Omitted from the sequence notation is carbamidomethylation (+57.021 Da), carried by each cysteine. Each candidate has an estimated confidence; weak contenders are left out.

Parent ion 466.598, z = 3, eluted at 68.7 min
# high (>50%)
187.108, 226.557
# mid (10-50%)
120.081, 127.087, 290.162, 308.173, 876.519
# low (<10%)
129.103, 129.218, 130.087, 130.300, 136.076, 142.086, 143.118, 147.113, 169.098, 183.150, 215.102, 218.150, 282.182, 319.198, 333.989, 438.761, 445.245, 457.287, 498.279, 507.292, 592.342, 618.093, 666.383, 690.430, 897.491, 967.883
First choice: DVGLHPLAYLTAK (0.99)
Molecular formula: C65H104N16O18
Calculated monoisotopic mass: 1396.7715 Da
Explained intensity: 57%
Bonds covered: 7 of 12
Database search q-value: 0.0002
Precursor neutral mass: 1396.772 Da
Labelled peaks: 129.103 (y1-H2O); 130.087 (y1-NH3); 136.076 (imm. Y); 147.113 (y1); 187.108 (a2); 215.102 (b2); 218.150 (y2); 282.182 (PLA internal); 308.173 (GLH internal); 319.198 (y3); 438.761 (y8^2); 445.245 (PLAY internal); 507.292 (y9^2); 592.342 (y11^2); 666.383 (y6); 876.519 (y8)

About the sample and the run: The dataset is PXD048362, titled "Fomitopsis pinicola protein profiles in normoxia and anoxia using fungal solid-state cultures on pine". The sample was taken from Fomitopsis pinicola. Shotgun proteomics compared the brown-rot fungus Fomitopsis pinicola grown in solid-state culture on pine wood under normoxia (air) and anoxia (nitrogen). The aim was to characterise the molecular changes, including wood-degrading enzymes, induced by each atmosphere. Cleavage enzyme: trypsin. MS/MS acquired on Orbitrap Exploris 480.